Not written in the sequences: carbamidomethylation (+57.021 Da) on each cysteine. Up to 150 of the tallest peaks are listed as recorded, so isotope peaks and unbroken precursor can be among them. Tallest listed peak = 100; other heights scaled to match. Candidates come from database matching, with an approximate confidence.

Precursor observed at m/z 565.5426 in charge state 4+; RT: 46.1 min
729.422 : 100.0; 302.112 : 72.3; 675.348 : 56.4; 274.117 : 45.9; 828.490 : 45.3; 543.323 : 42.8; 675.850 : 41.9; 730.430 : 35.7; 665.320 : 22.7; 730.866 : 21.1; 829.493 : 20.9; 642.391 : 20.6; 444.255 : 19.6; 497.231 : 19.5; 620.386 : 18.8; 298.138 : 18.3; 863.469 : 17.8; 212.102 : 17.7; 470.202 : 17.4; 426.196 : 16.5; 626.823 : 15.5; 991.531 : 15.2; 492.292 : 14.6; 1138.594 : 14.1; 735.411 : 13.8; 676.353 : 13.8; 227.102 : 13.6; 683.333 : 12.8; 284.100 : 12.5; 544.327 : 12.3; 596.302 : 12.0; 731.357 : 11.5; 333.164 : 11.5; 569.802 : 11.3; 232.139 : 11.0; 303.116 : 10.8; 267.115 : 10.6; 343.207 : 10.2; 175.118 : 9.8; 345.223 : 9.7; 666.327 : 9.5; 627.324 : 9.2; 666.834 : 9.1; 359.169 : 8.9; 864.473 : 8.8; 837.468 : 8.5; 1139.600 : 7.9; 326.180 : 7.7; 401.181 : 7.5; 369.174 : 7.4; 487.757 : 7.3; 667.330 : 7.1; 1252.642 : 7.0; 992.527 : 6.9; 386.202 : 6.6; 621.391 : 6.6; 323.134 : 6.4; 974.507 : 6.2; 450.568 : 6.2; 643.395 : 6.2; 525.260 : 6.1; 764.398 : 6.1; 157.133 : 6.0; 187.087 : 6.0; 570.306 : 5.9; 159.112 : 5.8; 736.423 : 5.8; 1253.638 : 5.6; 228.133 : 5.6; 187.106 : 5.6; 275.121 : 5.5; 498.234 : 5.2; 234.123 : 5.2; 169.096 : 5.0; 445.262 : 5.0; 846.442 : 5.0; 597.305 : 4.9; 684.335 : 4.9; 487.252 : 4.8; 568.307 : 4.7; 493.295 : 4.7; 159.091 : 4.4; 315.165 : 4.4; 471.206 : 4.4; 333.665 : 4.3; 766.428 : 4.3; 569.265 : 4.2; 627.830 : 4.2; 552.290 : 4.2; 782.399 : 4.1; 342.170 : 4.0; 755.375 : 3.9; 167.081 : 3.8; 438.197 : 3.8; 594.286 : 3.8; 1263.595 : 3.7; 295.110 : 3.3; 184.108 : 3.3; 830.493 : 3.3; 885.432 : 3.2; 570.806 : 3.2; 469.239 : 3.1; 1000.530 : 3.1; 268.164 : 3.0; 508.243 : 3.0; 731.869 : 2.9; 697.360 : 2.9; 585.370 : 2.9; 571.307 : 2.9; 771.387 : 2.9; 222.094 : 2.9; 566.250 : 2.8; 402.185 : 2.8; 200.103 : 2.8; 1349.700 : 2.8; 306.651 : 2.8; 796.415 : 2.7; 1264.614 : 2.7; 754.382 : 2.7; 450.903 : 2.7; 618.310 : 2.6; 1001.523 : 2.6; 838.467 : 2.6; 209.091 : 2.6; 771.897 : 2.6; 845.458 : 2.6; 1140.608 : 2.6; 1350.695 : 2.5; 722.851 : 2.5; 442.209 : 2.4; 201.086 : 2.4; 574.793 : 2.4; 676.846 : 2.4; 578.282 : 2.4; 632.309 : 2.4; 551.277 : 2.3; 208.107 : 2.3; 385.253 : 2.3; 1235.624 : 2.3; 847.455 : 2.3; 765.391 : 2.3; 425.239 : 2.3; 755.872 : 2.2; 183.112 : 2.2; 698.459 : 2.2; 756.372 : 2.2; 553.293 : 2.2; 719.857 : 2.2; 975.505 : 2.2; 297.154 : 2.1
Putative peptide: APEAQVSVQPNFQQDKFLGR
Confidence: very strong
Modified residues: none | Formula: C100H155N29O31 | Intensity explained: 42% | Taxon: Homo sapiens | Neutral mass: 2258.141 Da | Order not fixed by the main ion series: A1-P2
Annotated peaks: 175.12 y1 +R | 232.14 y2 +G | 345.22 y3 +L | 492.29 y4 +F | 620.39 y5 +K | 735.41 y6 +D | 863.47 y7 +Q | 991.53 y8 +Q | 1138.59 y9 +F | 569.80 y9(2+) | 1252.64 y10 +N | 626.82 y10(2+) | 1349.70 y11 +P | 675.35 y11(2+) | 450.57 y11(3+) | 169.10 b2 +AP | 298.14 b3 +E | 369.17 b4 +A | 497.23 b5 +Q | 596.30 b6 +V | 683.33 b7 +S | 782.40 b8 +V | 845.46 y7-H2O | 846.44 y7-NH3 | 974.51 y8-NH3 | 487.76 y8-NH3(2+) | 618.31 y10-NH3(2+) | 730.87 y12-NH3(2+) | 665.32 b7-H2O | 764.40 b8-H2O | 469.24 a5 | 568.31 a6 | 297.15 internal-QVS-H2O | 315.17 internal-QVS | 359.17 internal-PNF | 386.20 internal-AQVS | 426.20 internal-PEAQ | 450.90 y11(3+)+i | 493.30 y4+i | 498.23 b5+i | 570.31 y9(2+)+i | 570.81 y9(2+)+2i | 571.31 y9(2+)+3i | 597.31 b6+i | 621.39 y5+i | 627.32 y10(2+)+i | 627.83 y10(2+)+2i | 666.33 b7-H2O+i | 667.33 b7-H2O+2i | 675.85 y11(2+)+i | 676.35 y11(2+)+2i | 684.34 b7+i | 864.47 y7+i | 975.51 y8-NH3+i | 992.53 y8+i | 1139.60 y9+i | 1140.61 y9+2i | 1253.64 y10+i | 1350.70 y11+i

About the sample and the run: Sample source (organism): Homo sapiens. Method used for fragmentation: HCD.